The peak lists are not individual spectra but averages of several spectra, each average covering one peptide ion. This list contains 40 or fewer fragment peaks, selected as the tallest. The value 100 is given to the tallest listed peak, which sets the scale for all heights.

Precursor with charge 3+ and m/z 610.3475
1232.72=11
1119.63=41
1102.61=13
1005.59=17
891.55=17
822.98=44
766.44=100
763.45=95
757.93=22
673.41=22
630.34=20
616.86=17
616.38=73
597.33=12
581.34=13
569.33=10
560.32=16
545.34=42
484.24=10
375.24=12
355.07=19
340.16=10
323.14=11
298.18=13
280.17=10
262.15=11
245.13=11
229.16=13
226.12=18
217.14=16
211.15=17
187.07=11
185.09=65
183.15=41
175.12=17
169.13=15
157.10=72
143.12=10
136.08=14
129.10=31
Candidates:
#1 SPIGELINNKFAGLISR (99%)
Modifications: none
Elemental formula: C82H137N23O24
Backbone bonds with an ion: 14 of 16
Annotation: 766.44 -> y_14++; 763.45 -> y_7+; 616.38 -> y_6+; 157.10 -> a_2+; 185.09 -> b_2+; 822.98 -> y_15++; 545.34 -> y_5+; 183.15 -> int PI-CO; 1119.63 -> y_10+; 673.41 -> y_12++; 757.93 -> y_14-NH3++; 891.55 -> y_8+; 616.86 -> y_11++; 1005.59 -> y_9+; 175.12 -> y_1+; 211.15 -> int PI; 560.32 -> y_10++; 298.18 -> b_3+; 1102.61 -> y_10-NH3+; 581.34 -> y_16+++; 597.33 -> b_6+; 375.24 -> y_3+; 262.15 -> y_2+; 1232.72 -> y_11+; 187.07 -> int GE; 280.17 -> b_3-H2O+; 569.33 -> a_6+; 484.24 -> b_5+

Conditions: Sample: Escherichia coli. Fragmented using HCD.